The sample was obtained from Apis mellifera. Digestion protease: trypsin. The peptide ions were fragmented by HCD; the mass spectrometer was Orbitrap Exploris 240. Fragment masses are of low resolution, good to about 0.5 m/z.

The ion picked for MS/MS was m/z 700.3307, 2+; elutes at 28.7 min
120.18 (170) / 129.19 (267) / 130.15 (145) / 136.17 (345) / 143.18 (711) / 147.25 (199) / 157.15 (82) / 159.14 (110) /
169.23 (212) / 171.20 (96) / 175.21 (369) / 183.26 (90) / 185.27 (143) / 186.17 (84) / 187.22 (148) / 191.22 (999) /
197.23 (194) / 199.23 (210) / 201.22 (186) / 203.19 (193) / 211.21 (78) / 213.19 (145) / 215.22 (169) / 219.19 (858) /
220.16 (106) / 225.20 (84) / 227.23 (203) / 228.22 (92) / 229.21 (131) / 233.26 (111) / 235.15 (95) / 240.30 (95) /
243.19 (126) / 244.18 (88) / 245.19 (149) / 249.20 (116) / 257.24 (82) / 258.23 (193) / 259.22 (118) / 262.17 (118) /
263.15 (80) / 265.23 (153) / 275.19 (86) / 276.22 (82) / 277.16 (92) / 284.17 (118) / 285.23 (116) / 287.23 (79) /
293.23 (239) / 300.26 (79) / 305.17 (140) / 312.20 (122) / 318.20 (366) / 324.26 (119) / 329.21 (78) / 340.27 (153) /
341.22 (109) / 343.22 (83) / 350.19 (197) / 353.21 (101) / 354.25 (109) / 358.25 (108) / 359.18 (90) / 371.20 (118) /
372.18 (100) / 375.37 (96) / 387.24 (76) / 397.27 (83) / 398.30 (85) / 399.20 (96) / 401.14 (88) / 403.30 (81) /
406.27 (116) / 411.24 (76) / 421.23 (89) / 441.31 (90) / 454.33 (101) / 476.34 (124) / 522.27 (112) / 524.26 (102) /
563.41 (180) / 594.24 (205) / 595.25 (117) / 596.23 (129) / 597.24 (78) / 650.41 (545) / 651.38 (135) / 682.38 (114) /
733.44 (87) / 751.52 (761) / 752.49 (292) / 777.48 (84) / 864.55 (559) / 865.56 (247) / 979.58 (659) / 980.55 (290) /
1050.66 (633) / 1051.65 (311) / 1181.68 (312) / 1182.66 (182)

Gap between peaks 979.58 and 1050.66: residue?
Here the gap is 71.08, a match for alanine (A) with its residue mass of 71.04.

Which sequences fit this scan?
SMMADLTSSTISR (near certain)

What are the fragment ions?
157.15 = y1-H2O, 175.21 = y1, 191.22 = a2, 201.22 = b2-H2O, 219.19 = b2, 245.19 = y2-NH3, 262.17 = y2, 350.19 = b3, 358.25 = y3-NH3, 375.37 = y3, 403.30 = b4-H2O, 421.23 = b4, 476.34 = y4, 563.41 = y5, 650.41 = y6, 651.38 = y6 isotope, 733.44 = y7-H2O, 751.52 = y7, 752.49 = y7 isotope, 864.55 = y8, 865.56 = y8 isotope, 979.58 = y9, 980.55 = y9 isotope, 1050.66 = y10, 1051.65 = y10 isotope, 1181.68 = y11, 1182.66 = y11 isotope

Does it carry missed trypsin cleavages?
The peptide contains none.

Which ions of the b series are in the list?
b2, b3 and b4.

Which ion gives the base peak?
The peak at m/z 191.22 is assigned to a2, which represents the first 2 residues (SM), charge 1+, minus CO.

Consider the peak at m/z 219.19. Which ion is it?
m/z: 219.19 | Ion: b2 | Description: the first 2 residues (SM), charge 1+